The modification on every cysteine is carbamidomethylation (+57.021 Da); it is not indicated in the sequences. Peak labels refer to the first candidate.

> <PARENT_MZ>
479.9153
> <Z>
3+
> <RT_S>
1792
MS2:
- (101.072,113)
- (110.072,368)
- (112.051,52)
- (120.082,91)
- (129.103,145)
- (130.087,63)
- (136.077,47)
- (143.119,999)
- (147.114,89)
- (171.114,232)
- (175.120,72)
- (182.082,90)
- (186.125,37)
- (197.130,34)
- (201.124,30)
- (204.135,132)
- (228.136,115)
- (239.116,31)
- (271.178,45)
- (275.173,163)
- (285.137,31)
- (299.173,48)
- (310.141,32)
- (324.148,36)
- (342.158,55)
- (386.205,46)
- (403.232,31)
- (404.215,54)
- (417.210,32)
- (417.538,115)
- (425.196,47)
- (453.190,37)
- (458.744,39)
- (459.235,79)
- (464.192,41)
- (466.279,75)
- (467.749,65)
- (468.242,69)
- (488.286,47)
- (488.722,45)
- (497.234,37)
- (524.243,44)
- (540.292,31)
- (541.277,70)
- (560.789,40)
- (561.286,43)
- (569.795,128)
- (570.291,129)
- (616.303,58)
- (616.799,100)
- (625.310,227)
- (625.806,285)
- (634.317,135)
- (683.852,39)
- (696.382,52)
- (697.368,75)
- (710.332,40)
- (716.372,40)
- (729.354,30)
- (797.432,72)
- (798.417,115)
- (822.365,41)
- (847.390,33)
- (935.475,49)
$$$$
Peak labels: 147.114 -> y1, 204.135 -> y2, 275.173 -> y3, 404.215 -> y4, 541.277 -> y5, 697.368 -> y7, 798.417 -> y8, 935.475 -> y9, 468.242 -> y9++, 570.291 -> y11++, 634.317 -> y12++, 683.852 -> y13++, 171.114 -> b2, 299.173 -> b3, 129.103 -> y1-H2O, 130.087 -> y1-NH3, 186.125 -> y2-H2O, 386.205 -> y4-H2O, 459.235 -> y9-H2O++, 561.286 -> y11-H2O++, 625.310 -> y12-H2O++, 625.806 -> y12-NH3++, 143.119 -> a2, 271.178 -> a3, 228.136 -> internal-VQ, 239.116 -> internal-HT, 285.137 -> internal-FH, 342.158 -> internal-GFH, 101.072 -> Q immonium, 110.072 -> H immonium, 120.082 -> F immonium
Sequence: AVQGFHTGVHQ[+0.9840]AGK
Estimated confidence: probable
Modified residues: deamidation on Q11 | Formula: C63H96N20O19 | Monoisotopic mass: 1436.7161 Da | Share of listed intensity explained: 71% | Source protein: Suprabasin (SBSN, Q6UWP8) | Protein positions: 476-489 | Organism: Homo sapiens | Residues the ladder does not order: G4-F5, G8-V9

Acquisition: The sample is from Homo sapiens. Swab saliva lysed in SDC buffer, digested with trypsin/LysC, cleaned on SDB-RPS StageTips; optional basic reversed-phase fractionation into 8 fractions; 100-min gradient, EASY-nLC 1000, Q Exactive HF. The proteins were cleaved with trypsin. The spectra were recorded with HCD fragmentation.